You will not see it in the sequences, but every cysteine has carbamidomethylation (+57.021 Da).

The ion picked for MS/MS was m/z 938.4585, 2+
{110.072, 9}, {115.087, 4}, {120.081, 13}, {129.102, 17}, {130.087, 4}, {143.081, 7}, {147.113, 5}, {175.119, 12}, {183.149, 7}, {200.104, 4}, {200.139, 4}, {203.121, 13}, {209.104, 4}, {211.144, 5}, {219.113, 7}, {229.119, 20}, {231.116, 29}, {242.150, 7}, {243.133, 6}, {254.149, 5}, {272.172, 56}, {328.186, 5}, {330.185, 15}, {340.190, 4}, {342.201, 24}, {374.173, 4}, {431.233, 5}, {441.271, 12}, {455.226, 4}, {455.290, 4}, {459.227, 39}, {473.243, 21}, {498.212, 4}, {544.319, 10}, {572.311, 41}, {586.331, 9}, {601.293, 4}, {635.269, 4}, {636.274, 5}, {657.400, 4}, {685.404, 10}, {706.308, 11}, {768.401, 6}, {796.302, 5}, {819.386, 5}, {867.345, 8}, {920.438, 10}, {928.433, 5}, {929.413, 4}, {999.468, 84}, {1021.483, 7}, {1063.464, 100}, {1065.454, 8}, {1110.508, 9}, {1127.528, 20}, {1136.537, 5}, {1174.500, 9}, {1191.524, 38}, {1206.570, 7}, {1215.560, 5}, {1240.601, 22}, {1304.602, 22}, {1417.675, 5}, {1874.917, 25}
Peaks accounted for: [(175.119, "y1 +R"), (636.274, "y5"), (796.302, "y6 +C"), (867.345, "y7 +A"), (1063.464, "y9 +PV"), (1191.524, "y10 +Q"), (1304.602, "y11 +I"), (231.116, "b2 +MV"), (330.185, "b3 +V"), (459.227, "b4 +E"), (572.311, "b5 +L"), (999.468, "y9-CH4SO"), (1127.528, "y10-CH4SO"), (1174.500, "y10-NH3"), (1240.601, "y11-CH4SO"), (203.121, "a2"), (431.233, "a4"), (544.319, "a5"), (328.186, "VVE internal"), (342.201, "VEL internal"), (441.271, "VVEL internal")]
Peptide candidates:
* MVVELIQPVACEQGM(ox)R, probability 0.99
PTMs: oxidation on M15
Intensity explained: 59%
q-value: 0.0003
Protein match: Elongation factor Tu (LOC100830133, I1IB68)
Protein's organism: Brachypodium distachyon
Stretches of unproven order: M1-V2, P8-V9, E12-M15

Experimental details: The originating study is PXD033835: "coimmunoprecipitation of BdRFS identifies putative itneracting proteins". Source species: Brachypodium distachyon. Experimental condition: material: leaf; health: healthy; extract: co-immunoprecipitation eluate, in-gel trypsin digest. Enzyme: trypsin. Which instrument? Q Exactive HF. Peaks come from MaxQuant's processed lists, in which most multiply charged fragments are given as 1+.